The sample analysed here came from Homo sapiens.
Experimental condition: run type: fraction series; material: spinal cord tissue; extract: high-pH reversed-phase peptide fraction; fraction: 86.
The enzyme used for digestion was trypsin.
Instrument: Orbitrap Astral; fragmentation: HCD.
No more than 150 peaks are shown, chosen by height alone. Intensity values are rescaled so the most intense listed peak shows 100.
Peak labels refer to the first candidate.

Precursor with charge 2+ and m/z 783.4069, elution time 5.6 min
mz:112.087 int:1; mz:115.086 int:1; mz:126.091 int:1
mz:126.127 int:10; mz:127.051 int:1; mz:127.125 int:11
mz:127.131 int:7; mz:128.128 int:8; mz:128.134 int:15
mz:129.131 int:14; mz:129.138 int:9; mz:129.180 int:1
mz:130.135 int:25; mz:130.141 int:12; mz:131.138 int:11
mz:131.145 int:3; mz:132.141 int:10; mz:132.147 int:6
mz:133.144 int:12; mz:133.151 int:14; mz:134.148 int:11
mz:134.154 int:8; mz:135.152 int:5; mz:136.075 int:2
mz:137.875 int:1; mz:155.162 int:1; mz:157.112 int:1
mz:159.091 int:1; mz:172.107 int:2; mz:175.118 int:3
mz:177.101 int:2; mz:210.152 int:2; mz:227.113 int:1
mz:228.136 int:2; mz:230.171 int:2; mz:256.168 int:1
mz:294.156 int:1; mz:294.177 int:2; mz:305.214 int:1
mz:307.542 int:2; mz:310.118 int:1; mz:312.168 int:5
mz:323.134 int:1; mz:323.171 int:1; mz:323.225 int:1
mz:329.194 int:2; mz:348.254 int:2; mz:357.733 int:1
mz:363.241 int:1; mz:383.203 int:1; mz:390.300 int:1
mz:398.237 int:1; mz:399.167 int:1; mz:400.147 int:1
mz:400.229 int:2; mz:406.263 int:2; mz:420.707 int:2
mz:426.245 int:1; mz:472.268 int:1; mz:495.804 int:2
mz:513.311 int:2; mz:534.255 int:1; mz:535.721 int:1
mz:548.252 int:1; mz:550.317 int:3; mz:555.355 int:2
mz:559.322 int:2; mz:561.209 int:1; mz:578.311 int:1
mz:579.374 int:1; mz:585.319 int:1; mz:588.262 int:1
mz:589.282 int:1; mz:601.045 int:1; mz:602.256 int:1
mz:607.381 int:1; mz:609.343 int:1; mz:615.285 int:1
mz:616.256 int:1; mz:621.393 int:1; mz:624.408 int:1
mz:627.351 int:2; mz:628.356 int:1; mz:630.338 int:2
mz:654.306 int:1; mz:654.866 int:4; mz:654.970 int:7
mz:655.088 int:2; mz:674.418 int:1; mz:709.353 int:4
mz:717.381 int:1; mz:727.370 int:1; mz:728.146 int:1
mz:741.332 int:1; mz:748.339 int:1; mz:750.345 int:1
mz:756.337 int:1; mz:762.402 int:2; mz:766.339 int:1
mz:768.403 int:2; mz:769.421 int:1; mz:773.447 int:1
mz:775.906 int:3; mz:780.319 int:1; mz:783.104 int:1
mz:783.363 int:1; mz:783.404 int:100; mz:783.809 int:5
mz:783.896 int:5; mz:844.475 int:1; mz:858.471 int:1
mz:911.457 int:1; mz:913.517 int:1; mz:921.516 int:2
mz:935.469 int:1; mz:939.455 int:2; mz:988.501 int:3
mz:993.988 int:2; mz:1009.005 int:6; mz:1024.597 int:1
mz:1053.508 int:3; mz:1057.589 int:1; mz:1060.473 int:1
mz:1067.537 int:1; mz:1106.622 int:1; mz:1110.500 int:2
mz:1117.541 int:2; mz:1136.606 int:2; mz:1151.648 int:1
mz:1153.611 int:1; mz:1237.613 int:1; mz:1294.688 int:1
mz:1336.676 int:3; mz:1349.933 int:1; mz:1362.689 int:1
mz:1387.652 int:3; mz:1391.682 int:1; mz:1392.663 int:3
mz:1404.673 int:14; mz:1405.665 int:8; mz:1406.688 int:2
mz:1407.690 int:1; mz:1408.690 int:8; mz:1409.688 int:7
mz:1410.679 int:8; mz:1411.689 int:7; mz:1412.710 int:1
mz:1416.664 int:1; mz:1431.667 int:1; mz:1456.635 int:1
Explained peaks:
mz,ion
175.118,y1
329.194,y3
400.229,y4
513.311,y5
627.351,y7
988.501,y10
1117.541,y11
578.311,b3
709.353,b4
939.455,b6
1053.508,b8
1237.613,b10
1391.682,b12
312.168,y3-NH3
383.203,y4-NH3
550.317,a3
911.457,a6
783.404,precursor^2
112.087,immonium R-NH3
305.214,intact tag
126.127,tag reporter
127.125,tag reporter
127.131,tag reporter
128.128,tag reporter
128.134,tag reporter
129.131,tag reporter
129.138,tag reporter
130.135,tag reporter
130.141,tag reporter
131.138,tag reporter
131.145,tag reporter
132.141,tag reporter
132.147,tag reporter
133.144,tag reporter
133.151,tag reporter
134.148,tag reporter
134.154,tag reporter
135.152,tag reporter
628.356,y7 M+1
Suggested sequence: (tmtpro)-SGEMMVGGLAPGR (0.99)
PTMs: a TMTpro tag on the N-terminus | Molecular formula: C59[13C]7H113N17[15N]2O20S2 | Calculated monoisotopic mass: 1564.8026 Da | Precursor error: -2.2 ppm | Share of listed intensity explained: 62% | Cleavages seen: 8 of 12 | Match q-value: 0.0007 | Taxon: Homo sapiens | Specificity: one end was not made by the enzyme